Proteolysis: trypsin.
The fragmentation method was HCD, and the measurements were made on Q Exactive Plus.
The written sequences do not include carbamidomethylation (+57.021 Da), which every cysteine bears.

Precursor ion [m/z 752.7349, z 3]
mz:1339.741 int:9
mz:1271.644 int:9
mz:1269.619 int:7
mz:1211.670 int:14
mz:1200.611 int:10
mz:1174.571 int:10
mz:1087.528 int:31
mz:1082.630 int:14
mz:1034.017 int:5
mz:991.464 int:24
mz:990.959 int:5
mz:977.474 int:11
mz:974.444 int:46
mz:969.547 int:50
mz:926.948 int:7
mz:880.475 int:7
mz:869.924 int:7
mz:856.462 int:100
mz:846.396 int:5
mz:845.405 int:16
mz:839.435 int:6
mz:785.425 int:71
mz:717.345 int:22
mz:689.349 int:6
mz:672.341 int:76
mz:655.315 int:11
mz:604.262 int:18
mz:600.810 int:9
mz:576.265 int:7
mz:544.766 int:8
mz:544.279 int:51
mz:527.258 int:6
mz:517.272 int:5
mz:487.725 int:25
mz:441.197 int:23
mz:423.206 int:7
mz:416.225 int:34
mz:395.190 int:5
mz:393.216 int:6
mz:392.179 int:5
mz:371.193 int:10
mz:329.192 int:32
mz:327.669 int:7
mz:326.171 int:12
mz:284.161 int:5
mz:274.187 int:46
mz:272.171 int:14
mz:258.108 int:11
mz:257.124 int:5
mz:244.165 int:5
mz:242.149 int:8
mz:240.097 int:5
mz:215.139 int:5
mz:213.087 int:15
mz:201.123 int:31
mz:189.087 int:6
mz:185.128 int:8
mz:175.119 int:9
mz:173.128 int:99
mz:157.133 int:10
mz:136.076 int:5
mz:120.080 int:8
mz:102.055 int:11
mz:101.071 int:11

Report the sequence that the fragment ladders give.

Precursor (3+) at m/z 752.7349: neutral mass 2255.183 Da.

y fragments, read from the C-terminus, starting with one water and one proton (19.018):
y1 175.119: +156.101 = R
y2 272.171: +97.052 = P
y3 329.192: +57.021 = G
y4 416.225: +87.033 = S
y5 544.279: +128.054 = Q
y6 672.341: +128.062 = Q
y7 785.425: +113.084 = L/I
y8 856.462: +71.037 = A
y9 969.547: +113.085 = L/I
y10 1082.630: +113.083 = L/I
y11 1211.670: +129.040 = E
y12 1339.741: +128.071 = Q
The whole peptide (MH+) lies 916.45 above the last y ion, matching an unread stretch

From a start of one proton (1.007), the b ions read from the N-terminal end:
b2 201.123: +200.116 = a gap consistent with L/I + S, or T + V
b? 1174.571: +973.448 = an unread stretch

Given the precursor mass, the b ion at 201.123 and the y ion at 1339.741 break bonds that are 716.33 apart: an unread stretch

These singly charged ions give only part of the sequence: {200.116}{716.33}QELLALQQSGPR. Mass does not tell L from I, so L stands for either.

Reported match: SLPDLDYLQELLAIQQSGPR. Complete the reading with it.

The gap of 200.116 is SL, calculated 200.116.
The gap of 716.33 is PDLDYL, calculated 716.338.
Total: 2255.180 Da calculated, 2255.183 Da from the precursor.

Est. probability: 0.99
Fragment annotation: y(8) (856.462), a(2) (173.128), y(6) (672.341), y(7) (785.425), y(5) (544.279), y(9) (969.547), y(4) (416.225), y(3) (329.192), b(2) (201.123), int. PDLD (441.197), int. PDLDYL (717.345), int. PDLDY (604.262), int. PD (213.087), y(2) (272.171), y(10) (1082.630), y(11) (1211.670), int. LPD (326.171), int. QE (258.108), y(6)-NH3 (655.315), immonium E (102.055), immonium Q (101.071), int. LQE (371.193), b(10) (1174.571), int. LA-CO (157.133), y(1) (175.119), y(12) (1339.741), int. LQ (242.149), int. LA (185.128), y(6)-H2O 2+ (327.669), y(8)-NH3 (839.435), y(5)-NH3 (527.258), y(7) 2+ (393.216), int. LDY (392.179), int. QE-H2O (240.097), int. QQ (257.124), immonium Y (136.076), b(4)-H2O (395.190)